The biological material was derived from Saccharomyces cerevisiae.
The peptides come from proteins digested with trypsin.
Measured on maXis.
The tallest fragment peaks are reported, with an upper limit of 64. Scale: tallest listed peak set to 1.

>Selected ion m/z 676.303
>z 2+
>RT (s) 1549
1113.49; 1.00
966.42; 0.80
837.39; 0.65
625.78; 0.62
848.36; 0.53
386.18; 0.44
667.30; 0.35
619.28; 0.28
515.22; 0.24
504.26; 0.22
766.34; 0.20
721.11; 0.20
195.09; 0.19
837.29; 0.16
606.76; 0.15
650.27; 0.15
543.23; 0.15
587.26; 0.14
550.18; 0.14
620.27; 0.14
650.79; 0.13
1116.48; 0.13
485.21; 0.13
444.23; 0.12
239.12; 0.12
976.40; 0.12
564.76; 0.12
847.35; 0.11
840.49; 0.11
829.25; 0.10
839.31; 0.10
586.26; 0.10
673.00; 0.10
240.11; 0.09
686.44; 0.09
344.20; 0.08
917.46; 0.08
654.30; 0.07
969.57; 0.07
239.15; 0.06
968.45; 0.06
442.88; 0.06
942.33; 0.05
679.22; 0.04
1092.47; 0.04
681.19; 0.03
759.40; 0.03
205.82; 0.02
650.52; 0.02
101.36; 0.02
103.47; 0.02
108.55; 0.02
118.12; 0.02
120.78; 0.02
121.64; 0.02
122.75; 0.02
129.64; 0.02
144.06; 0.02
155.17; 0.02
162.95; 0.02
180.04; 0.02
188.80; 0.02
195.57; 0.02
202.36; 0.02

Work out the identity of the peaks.
239.12 is b2 | 386.18 is b3 | 485.21 is int HFEA | 504.26 is y4 | 515.22 is b4 | 586.26 is b5 | 619.28 is y5 | 625.78 is y10++ | 667.30 is precursor-H2O++ | 766.34 is y6 | 837.39 is y7 | 848.36 is b7 | 966.42 is y8 | 1113.49 is y9

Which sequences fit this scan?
{"THFEAFDNQSR": "secure"}

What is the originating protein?
Invertase 2 (SUC2, P00724), residues 268 to 278.

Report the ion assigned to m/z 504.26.
The ion y4 accounts for m/z 504.26: the last 4 residues (NQSR), charge 1+.